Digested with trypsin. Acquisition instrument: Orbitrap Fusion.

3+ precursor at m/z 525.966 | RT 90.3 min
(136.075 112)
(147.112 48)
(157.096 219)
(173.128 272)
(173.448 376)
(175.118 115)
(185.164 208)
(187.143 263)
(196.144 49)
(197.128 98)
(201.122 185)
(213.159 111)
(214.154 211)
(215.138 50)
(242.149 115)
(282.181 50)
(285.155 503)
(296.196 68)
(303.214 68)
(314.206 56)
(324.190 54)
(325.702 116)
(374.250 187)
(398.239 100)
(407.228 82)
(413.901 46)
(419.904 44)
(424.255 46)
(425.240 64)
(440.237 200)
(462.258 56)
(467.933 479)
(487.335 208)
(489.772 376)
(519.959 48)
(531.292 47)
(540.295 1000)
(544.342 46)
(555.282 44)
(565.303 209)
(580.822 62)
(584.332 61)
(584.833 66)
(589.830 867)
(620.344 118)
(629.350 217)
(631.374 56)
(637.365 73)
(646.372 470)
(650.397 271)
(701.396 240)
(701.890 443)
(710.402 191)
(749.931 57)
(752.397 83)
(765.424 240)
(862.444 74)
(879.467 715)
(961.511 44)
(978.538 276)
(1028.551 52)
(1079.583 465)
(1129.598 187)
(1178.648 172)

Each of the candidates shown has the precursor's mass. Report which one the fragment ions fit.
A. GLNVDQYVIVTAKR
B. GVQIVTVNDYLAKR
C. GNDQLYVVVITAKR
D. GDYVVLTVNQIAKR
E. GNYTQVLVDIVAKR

Best fit: B
b and y ions matched in the spectrum: 6 for A, 21 for B, 4 for C, 6 for D and 4 for E.

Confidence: confident
Marked peaks: 540.295 y9++; 589.830 y10++; 879.467 y7; 285.155 b3; 646.372 y11++; 1079.583 y9; 701.890 y12-NH3++; 489.772 y8++; 978.538 y8; 173.128 internal VT-CO; 650.397 y5; 701.396 b13++; 765.424 y6; 157.096 b2; 214.154 internal QI-CO; 487.335 y4; 185.164 internal IV-CO; 440.237 y7++; 710.402 y12++; 374.250 y3; 201.122 internal VT; 1178.648 y10; 325.702 y5++; 175.118 y1; 242.149 internal QI; 136.075 imm(Y); 213.159 internal IV; 398.239 b4; 862.444 y7-NH3; 637.365 y11-H2O++; 303.214 y2; 296.196 internal IVT-H2O; 580.822 y10-H2O++; 314.206 internal IVT; 519.959 precursor-H2O+++; 531.292 y9-H2O++; 961.511 y8-NH3